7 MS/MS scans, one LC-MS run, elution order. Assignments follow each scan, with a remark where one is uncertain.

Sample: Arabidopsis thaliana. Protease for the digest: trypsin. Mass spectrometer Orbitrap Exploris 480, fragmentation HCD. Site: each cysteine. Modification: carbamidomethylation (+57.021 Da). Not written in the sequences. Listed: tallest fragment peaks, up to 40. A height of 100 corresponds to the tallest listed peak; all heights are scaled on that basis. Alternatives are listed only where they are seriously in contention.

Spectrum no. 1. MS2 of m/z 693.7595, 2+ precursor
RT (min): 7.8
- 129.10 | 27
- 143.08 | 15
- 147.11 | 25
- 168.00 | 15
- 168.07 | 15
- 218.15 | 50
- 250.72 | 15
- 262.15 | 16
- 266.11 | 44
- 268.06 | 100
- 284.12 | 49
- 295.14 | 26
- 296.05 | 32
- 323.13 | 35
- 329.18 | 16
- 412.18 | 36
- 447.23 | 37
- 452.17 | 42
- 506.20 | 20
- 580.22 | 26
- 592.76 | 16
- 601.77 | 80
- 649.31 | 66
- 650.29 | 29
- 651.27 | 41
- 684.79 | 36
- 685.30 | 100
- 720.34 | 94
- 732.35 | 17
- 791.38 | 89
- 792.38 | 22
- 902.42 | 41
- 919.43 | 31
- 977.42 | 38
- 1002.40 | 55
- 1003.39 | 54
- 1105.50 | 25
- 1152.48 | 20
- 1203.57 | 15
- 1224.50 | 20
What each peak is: 147.11 is y1 +K | 447.23 is y5
Proposed peptide: CWMMSEDGEGGK
Estimated probability: 0.40
Could also be: none found

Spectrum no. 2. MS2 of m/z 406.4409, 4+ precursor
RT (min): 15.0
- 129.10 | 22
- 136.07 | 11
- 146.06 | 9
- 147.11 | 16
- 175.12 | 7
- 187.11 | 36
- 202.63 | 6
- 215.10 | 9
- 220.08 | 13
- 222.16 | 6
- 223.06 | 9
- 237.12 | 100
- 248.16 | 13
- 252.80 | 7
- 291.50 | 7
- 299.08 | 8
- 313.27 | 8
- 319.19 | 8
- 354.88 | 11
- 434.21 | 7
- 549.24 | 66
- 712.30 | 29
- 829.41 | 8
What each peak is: no ion series assigned
Proposed peptide: unidentified

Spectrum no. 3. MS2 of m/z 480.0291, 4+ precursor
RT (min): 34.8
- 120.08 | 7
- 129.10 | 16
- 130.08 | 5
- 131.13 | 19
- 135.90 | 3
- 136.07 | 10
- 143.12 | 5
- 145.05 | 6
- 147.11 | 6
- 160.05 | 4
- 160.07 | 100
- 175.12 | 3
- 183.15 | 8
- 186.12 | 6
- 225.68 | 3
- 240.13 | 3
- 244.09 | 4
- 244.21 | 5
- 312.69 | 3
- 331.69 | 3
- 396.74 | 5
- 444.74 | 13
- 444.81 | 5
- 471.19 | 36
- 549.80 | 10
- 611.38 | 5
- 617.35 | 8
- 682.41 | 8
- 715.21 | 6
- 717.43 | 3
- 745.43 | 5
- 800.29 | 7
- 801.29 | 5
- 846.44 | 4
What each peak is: 175.12 is y1 +R | 331.69 is y5++ | 444.74 is y7++ +PE | 549.80 is y9++ +PI | 611.38 is b5 | 682.41 is b6 +A
Proposed peptide: IIRVEAHPIPEHPRPR
Estimated probability: 0.90
Could also be: none found
Chemical formula: C86H141N29O21
Precursor mass error: +0.8 ppm
Backbone bonds with an ion: 6 of 15
Species: Arabidopsis thaliana

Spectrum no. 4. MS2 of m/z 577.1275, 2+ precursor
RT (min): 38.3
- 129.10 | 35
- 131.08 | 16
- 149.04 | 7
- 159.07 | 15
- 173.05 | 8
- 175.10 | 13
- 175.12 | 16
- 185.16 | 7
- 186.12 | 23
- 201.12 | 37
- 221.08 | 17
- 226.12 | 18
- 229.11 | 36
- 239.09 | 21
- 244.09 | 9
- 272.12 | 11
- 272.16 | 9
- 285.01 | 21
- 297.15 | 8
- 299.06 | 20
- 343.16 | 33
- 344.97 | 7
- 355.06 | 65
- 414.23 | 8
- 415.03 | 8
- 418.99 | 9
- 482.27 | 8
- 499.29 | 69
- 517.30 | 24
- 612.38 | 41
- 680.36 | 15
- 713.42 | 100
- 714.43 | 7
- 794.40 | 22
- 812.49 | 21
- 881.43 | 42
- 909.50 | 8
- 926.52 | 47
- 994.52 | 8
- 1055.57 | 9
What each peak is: no ion series assigned
Proposed peptide: not identified

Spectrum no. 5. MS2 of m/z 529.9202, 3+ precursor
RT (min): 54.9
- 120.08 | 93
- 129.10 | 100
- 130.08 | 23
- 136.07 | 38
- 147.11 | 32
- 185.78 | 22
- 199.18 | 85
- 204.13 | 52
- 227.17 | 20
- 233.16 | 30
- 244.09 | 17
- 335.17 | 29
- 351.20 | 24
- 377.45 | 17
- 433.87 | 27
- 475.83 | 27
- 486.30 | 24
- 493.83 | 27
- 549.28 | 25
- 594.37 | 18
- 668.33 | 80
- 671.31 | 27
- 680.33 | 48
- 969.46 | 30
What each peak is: no ion series assigned
Proposed peptide: no reliable match

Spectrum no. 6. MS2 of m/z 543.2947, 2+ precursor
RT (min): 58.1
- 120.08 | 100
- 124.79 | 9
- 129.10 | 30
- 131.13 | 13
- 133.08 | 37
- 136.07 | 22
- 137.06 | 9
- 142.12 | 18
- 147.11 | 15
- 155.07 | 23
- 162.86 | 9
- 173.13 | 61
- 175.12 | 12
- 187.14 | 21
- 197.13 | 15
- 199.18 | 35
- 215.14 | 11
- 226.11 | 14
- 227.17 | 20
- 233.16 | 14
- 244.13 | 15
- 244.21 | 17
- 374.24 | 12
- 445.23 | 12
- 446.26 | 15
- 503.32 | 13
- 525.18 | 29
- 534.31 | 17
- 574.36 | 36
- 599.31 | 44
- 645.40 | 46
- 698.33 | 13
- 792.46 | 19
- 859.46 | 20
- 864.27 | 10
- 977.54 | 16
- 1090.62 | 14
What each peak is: no ion series assigned
Proposed peptide: not identified

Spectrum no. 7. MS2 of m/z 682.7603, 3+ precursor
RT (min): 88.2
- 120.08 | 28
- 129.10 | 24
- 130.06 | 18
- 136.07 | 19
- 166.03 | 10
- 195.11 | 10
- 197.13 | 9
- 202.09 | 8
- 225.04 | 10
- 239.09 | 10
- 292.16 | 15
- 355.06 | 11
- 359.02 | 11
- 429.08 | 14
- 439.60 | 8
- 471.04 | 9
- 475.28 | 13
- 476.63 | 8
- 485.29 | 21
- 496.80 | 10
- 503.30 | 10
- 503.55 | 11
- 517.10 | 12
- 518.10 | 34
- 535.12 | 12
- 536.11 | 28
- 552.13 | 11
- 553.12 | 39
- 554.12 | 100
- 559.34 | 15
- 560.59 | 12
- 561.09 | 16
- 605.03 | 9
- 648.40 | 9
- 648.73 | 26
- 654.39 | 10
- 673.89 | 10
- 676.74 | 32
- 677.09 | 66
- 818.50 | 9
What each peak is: no ion series assigned
Proposed peptide: not identified